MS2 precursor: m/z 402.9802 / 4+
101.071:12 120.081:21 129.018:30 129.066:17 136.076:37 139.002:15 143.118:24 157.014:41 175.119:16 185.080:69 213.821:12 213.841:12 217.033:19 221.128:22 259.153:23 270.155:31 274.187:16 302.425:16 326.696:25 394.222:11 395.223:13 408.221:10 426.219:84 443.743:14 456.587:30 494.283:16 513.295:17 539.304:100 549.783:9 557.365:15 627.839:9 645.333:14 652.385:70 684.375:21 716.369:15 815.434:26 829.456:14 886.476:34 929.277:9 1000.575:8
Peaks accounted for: a2 101.071 | b2 129.066 | imm(Y) 136.076 | y1 175.119 | y4 2+ 270.155 | y5 2+ 326.696 | y3 426.219 | b8 2+ 443.743 | y11 3+ 456.587 | y12 3+ 494.283 | y13 3+ 513.295 | y4 539.304 | y9 2+ 549.783 | y10 2+ 627.839 | y5 652.385 | y11 2+ 684.375 | b8 886.476
Call: AGLLRPDYALLGH(cam)R
Reliability: 75%
Measured neutral mass: 1607.892 Da

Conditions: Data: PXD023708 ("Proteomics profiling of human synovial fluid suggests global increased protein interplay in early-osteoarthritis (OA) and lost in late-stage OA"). The sample was obtained from Homo sapiens. The sample: material: synovial fluid; clinical group: knee osteoarthritis. The sample was digested using trypsin. Precursors were fragmented using HCD; instrument: Q Exactive HF-X.